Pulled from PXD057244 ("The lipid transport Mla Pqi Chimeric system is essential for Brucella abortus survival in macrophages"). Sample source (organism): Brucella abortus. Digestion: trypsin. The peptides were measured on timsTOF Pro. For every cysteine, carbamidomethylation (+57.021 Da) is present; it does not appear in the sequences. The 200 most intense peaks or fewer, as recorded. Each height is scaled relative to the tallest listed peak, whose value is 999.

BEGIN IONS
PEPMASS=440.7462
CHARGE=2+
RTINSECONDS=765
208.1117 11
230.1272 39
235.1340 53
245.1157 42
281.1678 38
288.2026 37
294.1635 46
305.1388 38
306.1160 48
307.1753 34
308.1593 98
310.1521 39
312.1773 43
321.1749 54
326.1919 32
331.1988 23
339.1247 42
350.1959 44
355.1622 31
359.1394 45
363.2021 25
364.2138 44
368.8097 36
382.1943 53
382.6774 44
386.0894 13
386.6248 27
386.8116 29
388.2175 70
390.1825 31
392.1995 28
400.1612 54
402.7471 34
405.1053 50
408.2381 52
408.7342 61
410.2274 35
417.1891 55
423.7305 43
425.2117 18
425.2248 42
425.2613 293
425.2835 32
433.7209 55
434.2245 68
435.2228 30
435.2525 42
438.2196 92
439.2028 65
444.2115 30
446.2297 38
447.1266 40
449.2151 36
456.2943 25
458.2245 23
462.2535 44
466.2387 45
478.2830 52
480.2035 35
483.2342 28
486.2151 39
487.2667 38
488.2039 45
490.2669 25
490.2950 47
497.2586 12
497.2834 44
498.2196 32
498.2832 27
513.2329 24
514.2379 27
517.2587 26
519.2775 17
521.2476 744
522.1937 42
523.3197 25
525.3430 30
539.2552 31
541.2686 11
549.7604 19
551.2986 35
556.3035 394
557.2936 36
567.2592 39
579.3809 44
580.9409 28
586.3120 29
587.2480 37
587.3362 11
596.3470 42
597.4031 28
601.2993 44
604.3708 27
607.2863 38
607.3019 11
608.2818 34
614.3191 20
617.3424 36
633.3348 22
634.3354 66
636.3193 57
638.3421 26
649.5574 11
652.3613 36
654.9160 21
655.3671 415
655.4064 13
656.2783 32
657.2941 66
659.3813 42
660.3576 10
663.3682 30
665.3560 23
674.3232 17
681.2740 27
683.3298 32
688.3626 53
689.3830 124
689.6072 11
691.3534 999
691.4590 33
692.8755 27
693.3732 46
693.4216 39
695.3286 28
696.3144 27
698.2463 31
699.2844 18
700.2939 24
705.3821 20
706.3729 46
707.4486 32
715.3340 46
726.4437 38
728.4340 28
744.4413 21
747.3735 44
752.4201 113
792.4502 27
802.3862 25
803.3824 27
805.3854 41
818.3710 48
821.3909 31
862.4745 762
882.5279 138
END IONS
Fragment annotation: 312.1773 is y2 +HR, 425.2613 is y3 +I, 556.3035 is y4 +M, 655.3671 is y5 +V, 752.4201 is y6 +P, 706.3729 is b6, 408.2381 is y3-NH3, 638.3421 is y5-NH3, 208.1117 is b2-H2O, 307.1753 is b3-H2O, 308.1593 is b3-NH3, 438.2196 is b4-H2O, 551.2986 is b5-H2O, 688.3626 is b6-H2O
Assignment: QPVMIHR, probability 0.99
PTMs: none
Formula: C38H65N13O9S
Theoretical neutral mass: 879.4749 Da
Mass error: +3.4 ppm
Matched intensity: 19%
Backbone bonds with an ion: 6 of 6
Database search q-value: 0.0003
Source protein: Threonine--tRNA ligase (thrS, Q57D65)
Position in protein: 520-526
Taxon: Brucella abortus
Measured neutral mass: 879.478 Da
Residues the ladder does not order: none